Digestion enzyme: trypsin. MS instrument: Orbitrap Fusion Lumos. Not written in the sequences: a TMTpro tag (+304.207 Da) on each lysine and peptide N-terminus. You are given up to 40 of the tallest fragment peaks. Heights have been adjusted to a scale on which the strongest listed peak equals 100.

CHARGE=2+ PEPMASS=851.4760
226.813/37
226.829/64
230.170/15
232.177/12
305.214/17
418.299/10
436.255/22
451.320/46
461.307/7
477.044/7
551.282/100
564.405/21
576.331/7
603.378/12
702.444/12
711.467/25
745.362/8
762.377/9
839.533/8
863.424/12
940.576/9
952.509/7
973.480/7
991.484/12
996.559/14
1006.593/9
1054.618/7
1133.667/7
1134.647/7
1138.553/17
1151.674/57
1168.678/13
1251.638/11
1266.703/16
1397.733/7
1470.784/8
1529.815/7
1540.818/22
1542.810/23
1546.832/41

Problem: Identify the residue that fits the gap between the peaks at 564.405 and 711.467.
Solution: The step is 147.062; phenylalanine (F) has residue mass 147.068 and matches it.

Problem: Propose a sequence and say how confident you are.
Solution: MDPNTQFLK (confidence 0.99)

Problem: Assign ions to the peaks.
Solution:
- intact tag, 305.214
- b1, 436.255
- y1, 451.320
- b2, 551.282
- y2, 564.405
- y3, 711.467
- b4, 762.377
- y4, 839.533
- b5, 863.424
- y5, 940.576
- b6-H2O, 973.480
- b6, 991.484
- y6, 1054.618
- y7-H2O, 1133.667
- y7-NH3, 1134.647
- b7, 1138.553
- y7, 1151.674
- b8, 1251.638
- y8, 1266.703

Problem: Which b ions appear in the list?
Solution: b1, b2, b4, b5, b6, b7 and b8.

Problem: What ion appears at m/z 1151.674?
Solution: m/z 1151.674 is labelled y7, which refers to the last 7 residues (PNTQFLK), charge 1+.